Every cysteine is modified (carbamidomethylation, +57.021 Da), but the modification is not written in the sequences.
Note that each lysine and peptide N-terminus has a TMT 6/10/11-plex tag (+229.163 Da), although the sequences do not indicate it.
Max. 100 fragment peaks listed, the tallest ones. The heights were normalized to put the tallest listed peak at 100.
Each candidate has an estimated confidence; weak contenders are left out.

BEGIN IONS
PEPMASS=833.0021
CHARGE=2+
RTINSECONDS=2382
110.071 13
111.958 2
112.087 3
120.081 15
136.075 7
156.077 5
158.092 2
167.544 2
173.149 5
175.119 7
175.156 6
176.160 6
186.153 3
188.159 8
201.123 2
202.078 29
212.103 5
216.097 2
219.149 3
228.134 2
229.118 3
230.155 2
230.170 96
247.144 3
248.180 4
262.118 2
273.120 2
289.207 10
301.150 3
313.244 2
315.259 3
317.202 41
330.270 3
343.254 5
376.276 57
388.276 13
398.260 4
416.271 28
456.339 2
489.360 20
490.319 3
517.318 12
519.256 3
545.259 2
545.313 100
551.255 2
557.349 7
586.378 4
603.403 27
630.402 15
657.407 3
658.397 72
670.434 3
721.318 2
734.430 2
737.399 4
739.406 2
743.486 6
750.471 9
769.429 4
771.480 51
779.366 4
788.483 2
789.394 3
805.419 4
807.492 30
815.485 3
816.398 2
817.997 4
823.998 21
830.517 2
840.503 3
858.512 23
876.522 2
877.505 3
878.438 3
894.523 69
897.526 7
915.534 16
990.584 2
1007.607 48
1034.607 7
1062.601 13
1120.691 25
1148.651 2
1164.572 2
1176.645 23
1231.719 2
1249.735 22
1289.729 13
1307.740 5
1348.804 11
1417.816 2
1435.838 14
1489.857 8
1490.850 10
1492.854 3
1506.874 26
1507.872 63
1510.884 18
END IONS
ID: SVEIISGFNLK (confidence 0.99)
Error: -1.1 ppm; Intensity explained: 73%; Bonds covered: 10 of 10; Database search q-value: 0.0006; Residues whose order the peaks leave open: none
Labelled peaks:
| m/z | ion |
|---|---|
| 120.081 | immonium F |
| 201.123 | internal IS |
| 228.134 | internal NL |
| 229.118 | internal VE |
| 230.170 | intact tag |
| 262.118 | internal FN |
| 289.207 | a1 |
| 317.202 | b1 |
| 376.276 | y1 |
| 388.276 | a2 |
| 398.260 | b2-H2O |
| 416.271 | b2 |
| 489.360 | y2 |
| 517.318 | a3 |
| 545.313 | b3 |
| 586.378 | y3-NH3 |
| 603.403 | y3 |
| 630.402 | a4 |
| 658.397 | b4 |
| 743.486 | a5 |
| 750.471 | y4 |
| 771.480 | b5 |
| 807.492 | y5 |
| 823.998 | precursor-H2O++ |
| 830.517 | a6 |
| 840.503 | b6-H2O |
| 858.512 | b6 |
| 877.505 | y6-NH3 |
| 894.523 | y6 |
| 897.526 | b7-H2O |
| 915.534 | b7 |
| 990.584 | y7-NH3 |
| 1007.607 | y7 |
| 1034.607 | a8 |
| 1062.601 | b8 |
| 1120.691 | y8 |
| 1148.651 | a9 |
| 1176.645 | b9 |
| 1231.719 | y9-H2O |
| 1249.735 | y9 |
| 1289.729 | b10 |
| 1348.804 | y10 |

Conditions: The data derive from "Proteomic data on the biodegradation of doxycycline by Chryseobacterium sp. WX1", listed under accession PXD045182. The sample material stems from Chryseobacterium sp. P567. Digestion: trypsin. Instrument and fragmentation method: Orbitrap Exploris 480, HCD.